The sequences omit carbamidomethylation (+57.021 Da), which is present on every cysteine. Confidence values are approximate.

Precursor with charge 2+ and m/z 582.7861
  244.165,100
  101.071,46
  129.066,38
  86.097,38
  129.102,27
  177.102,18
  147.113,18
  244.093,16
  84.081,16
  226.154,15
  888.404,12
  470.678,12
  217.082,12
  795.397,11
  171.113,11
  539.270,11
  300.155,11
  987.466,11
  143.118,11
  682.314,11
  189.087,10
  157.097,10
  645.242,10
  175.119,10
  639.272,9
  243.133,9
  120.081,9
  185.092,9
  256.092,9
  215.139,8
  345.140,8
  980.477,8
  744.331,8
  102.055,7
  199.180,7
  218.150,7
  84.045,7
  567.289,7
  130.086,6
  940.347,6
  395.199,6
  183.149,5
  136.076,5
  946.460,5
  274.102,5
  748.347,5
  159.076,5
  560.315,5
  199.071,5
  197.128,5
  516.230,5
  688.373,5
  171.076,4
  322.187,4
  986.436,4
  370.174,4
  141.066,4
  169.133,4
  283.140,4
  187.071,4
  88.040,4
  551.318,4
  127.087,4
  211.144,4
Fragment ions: immonium Q-NH3 at 84.05, immonium L/I at 86.10, immonium D at 88.04, immonium Q at 101.07, immonium F at 120.08, a2 at 157.10, y1 at 175.12, b2 at 185.09, y2 at 322.19, b4 at 370.17, y10++ at 539.27, y5 at 567.29, y6 at 682.31, y7 at 795.40, y9 at 980.48
Peptide call: SPGQLDSASFR - 90%
Calculated mass: 1163.5571 Da; Precursor error: +0.5 ppm; Bonds covered: 7 of 10; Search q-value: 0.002; Order not fixed by the main ion series: G3-Q4, S7-S9

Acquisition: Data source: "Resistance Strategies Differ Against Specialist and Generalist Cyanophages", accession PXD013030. The sample: organism: Synechococcus; treatment: uninfected. The proteins underwent trypsin digestion. Run on Q Exactive, fragmented with HCD.